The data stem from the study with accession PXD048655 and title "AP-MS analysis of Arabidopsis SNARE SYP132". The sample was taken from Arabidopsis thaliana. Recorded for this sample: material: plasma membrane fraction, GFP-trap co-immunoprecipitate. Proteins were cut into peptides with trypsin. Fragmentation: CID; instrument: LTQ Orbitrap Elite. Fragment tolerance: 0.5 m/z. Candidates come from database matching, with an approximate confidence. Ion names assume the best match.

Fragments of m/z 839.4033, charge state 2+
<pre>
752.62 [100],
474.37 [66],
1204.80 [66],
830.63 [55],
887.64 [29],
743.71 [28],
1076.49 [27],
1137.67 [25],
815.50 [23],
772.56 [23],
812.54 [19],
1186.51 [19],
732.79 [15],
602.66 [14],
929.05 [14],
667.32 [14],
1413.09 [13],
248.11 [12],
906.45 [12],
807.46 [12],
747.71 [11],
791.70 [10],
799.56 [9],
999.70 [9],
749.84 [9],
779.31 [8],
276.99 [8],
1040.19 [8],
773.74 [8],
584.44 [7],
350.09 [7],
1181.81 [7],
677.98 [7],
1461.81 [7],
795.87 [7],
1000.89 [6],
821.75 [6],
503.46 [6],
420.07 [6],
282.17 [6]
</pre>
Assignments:
- y2 +TK, 248.11
- y4 +PE, 474.37
- y5 +Q, 602.66
- y7 +GL, 772.56
- y8 +D, 887.64
- y13^2+, 752.62
- y14^2+ +S, 795.87
- b7, 791.70
- b8 +D, 906.45
- b10 +GL, 1076.49
- b11 +Q, 1204.80
- y5-H2O, 584.44
- y13-H2O^2+, 743.71
- b11-H2O, 1186.51
- precursor-H2O^2+, 830.63
- y7 isotope, 773.74
Candidate: SSPW[Trp->Kynurenin]SELDGLQPETK
ID confidence: 0.85
Modified residues: oxidation to kynurenine on W4
Calculated mass: 1676.7893 Da
Precursor error: +1.6 ppm
Intensity explained: 65%
Measured neutral mass: 1676.792 Da